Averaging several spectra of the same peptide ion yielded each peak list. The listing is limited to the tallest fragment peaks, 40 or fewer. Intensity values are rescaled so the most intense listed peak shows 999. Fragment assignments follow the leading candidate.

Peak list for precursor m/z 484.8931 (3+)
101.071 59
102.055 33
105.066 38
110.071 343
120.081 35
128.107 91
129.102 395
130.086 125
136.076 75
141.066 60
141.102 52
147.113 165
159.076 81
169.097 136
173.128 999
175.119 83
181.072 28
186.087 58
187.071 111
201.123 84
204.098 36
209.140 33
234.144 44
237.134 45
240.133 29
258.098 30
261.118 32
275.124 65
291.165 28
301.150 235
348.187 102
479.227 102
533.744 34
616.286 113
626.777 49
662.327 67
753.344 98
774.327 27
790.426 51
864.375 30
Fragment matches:
- y1+, 147.113
- y2+, 234.144
- y3+, 291.165
- y4+, 348.187
- y5+, 479.227
- y6+, 616.286
- y7+, 753.344
- y10++, 533.744
- y12++, 626.777
- b2+, 201.123
- y1-H2O+, 129.102
- y1-NH3+, 130.086
- y8-NH3+, 864.375
- b3-H2O+, 240.133
- a2+, 173.128
- int. GE-CO, 159.076
- int. GQ, 186.087
- int. GE, 187.071
- int. HH, 275.124
- Imm-Q, 101.071
- Imm-E, 102.055
- Imm-H, 110.071
Call: SIGEGQQHHMGGSK
ID confidence: near certain
Elemental formula: C58H93N21O21S
Intensity explained: 73%
Backbone bonds with an ion: 9 of 13
Protein's organism: Mus musculus
Order not fixed by the main ion series: S1-I2, G3-E4, G5-Q7

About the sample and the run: The biological source of the sample is Mus musculus. Fragmented by HCD.